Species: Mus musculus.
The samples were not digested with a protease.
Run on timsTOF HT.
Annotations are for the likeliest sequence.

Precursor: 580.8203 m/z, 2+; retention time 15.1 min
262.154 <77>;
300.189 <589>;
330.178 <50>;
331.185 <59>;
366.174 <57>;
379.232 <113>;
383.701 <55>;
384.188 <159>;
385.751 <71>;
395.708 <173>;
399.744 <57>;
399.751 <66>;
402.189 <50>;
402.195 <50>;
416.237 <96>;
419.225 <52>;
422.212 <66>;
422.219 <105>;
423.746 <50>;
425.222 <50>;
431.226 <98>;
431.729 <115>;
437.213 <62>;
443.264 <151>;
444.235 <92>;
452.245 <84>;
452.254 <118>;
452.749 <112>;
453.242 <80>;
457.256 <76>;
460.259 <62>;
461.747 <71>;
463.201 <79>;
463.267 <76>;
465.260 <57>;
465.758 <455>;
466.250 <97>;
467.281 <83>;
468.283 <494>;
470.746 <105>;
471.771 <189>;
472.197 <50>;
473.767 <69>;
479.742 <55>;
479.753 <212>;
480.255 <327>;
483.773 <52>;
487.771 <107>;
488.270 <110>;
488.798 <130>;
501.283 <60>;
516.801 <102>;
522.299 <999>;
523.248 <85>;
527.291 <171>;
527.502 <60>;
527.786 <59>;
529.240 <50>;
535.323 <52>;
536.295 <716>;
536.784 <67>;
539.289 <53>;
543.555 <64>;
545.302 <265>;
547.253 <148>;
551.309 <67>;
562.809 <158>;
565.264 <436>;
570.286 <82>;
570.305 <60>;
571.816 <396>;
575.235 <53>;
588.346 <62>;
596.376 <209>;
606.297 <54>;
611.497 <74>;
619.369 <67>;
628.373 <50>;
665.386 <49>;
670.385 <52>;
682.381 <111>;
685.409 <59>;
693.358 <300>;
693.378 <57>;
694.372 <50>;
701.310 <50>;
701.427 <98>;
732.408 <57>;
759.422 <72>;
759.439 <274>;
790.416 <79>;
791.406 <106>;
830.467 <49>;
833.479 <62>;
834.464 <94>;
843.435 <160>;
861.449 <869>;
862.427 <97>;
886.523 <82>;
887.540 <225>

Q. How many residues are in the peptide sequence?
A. Peptide length = 11 residues.

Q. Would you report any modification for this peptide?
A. Yes, record acetylation on the N-terminus.

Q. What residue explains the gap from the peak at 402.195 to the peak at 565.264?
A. The match is tyrosine (Y): gap 163.069, residue mass 163.063.

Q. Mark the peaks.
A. 300.189 -> y3 +PLA | 468.283 -> y5 +PA | 596.376 -> y6 +K | 759.439 -> y7 +Y | 887.540 -> y8 +K | 402.195 -> b4 | 565.264 -> b5 +Y | 693.358 -> b6 +K | 790.416 -> b7 +P | 395.708 -> b7²⁺ | 861.449 -> b8 +A | 431.226 -> b8²⁺ | 479.753 -> b9²⁺ +P | 536.295 -> b10²⁺ +L | 384.188 -> b4-H2O | 547.253 -> b5-H2O | 843.435 -> b8-H2O | 422.219 -> b8-H2O²⁺ | 470.746 -> b9-H2O²⁺ | 527.291 -> b10-H2O²⁺ | 527.786 -> b10-NH3²⁺ | 571.816 -> precursor-H2O²⁺ | 379.232 -> internal PAPL | 460.259 -> internal YKPA

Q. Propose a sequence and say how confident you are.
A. [+42.0106]-SGSKYKPAPLA 0.99

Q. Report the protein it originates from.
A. NADH dehydrogenase [ubiquinone] 1 beta subcomplex subunit 4 (Ndufb4, Q9CQC7), residues 2 to 12.